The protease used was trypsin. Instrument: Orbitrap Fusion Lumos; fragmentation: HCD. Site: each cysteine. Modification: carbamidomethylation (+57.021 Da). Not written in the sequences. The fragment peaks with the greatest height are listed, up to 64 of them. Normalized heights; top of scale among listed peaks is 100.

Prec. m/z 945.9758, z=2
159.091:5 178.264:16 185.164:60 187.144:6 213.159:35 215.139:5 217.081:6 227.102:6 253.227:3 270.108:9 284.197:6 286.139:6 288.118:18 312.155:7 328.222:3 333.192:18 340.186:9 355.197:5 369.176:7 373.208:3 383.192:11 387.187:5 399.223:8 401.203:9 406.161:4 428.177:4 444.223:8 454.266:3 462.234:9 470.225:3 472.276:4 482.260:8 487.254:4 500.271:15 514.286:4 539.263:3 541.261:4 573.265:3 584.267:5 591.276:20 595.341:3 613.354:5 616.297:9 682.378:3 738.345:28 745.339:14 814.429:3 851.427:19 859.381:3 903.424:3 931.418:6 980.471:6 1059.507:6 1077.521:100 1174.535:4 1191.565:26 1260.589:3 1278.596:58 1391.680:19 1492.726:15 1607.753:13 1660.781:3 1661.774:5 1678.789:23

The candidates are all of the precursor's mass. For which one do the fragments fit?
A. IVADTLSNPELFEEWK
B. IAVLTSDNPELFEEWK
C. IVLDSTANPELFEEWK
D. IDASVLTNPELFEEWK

Candidate A: IVADTLSNPELFEEWK. Totals of matched b and y ions: 20 for A, 12 for B, 12 for C and 11 for D.

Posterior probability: 0.99
Assigned peaks: 159.091: Imm-W | 185.164: a2 | 187.144: int. TL-CO | 213.159: b2 | 215.139: int. TL | 217.081: int. DT | 227.102: int. PE | 270.108: int. ADT-H2O | 284.197: b3 | 286.139: int. VAD | 288.118: int. ADT | 333.192: y2 | 340.186: int. PEL | 387.187: int. VADT | 399.223: b4 | 401.203: int. ADTL | 406.161: int. FEE | 428.177: int. SNPE | 444.223: y3-H2O | 462.234: y3 | 472.276: a5 | 482.260: b5-H2O | 487.254: int. PELF | 500.271: b5 | 539.263: y8^2 | 573.265: y4-H2O | 591.276: y4 | 595.341: b6-H2O | 613.354: b6 | 616.297: int. PELFE | 682.378: b7-H2O | 738.345: y5 | 745.339: int. PELFEE | 814.429: b8 | 851.427: y6 | 980.471: y7 | 1059.507: y8-H2O | 1077.521: y8 | 1174.535: y9-NH3 | 1191.565: y9 | 1260.589: y10-H2O | 1278.596: y10 | 1391.680: y11 | 1492.726: y12 | 1607.753: y13 | 1660.781: y14-H2O | 1661.774: y14-NH3 | 1678.789: y14